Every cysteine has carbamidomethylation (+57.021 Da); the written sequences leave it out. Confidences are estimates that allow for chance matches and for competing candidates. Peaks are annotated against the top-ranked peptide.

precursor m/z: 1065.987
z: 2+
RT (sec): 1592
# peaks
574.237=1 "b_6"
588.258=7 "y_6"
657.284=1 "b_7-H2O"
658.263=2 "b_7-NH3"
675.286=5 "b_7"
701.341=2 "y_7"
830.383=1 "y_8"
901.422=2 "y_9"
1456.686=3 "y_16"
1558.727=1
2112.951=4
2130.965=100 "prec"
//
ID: DSSGNITPASGSGVAELPGDDGK (90%)
Elemental formula: C86H139N25O38
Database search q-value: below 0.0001
From protein: Peptidase A1 domain-containing protein (PDIGIT_LOCUS2820, A0A9W4U7X2)
Species: Periconia digitata
Observed mass: 2129.959 Da
Residues whose order the peaks leave open: D1-I6, P8-V14, P18-K23

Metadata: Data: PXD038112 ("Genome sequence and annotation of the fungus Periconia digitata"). Taxon: Periconia digitata. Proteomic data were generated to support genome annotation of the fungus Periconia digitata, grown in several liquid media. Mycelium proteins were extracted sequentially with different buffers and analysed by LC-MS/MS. Experimental condition: strain: Y3 (CNCM I-4278); material: mycelium. Digestion of the proteins employed trypsin. Instrument of acquisition: timsTOF Pro.